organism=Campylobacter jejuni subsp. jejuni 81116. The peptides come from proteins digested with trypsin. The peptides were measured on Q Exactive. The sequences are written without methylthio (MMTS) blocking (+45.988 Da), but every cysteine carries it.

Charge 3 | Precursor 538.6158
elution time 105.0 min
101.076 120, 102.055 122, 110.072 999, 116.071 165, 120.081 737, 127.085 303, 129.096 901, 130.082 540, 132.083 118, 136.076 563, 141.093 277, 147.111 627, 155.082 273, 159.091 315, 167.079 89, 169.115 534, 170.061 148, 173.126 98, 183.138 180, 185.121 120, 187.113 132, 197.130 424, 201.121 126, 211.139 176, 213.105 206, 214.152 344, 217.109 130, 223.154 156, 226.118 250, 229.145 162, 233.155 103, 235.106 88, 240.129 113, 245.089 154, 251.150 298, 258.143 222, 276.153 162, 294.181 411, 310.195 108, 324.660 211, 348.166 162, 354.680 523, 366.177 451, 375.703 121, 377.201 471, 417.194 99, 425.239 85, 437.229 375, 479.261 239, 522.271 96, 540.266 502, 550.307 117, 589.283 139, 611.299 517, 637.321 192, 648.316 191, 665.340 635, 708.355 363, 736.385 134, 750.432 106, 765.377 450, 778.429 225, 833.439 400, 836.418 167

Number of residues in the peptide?
Number of residues: 14.

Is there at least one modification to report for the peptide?
None to report.

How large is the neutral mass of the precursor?
M = (m/z − 1.00728) × 3 = 1612.826 Da.

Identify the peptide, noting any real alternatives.
1) WLHLDIAGPAYTEK (confident)

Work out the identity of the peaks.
[(102.055, "immonium E"), (110.072, "immonium H"), (127.085, "int GP-CO"), (136.076, "immonium Y"), (147.111, "y1"), (155.082, "int GP"), (159.091, "immonium W"), (223.154, "int LH-CO"), (226.118, "int AGP"), (235.106, "int AY"), (251.150, "int LH"), (258.143, "y2-H2O"), (276.153, "y2"), (354.680, "y6 2+"), (366.177, "int HLD"), (377.201, "y3"), (425.239, "b7 2+"), (437.229, "b3"), (479.261, "int LHLD"), (540.266, "y4"), (550.307, "b4"), (611.299, "y5"), (665.340, "b5"), (708.355, "y6"), (750.432, "a6"), (765.377, "y7"), (778.429, "b6"), (836.418, "y8")]

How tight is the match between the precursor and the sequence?
Referenced to the computed m/z of 538.6156, the error is +0.4 ppm.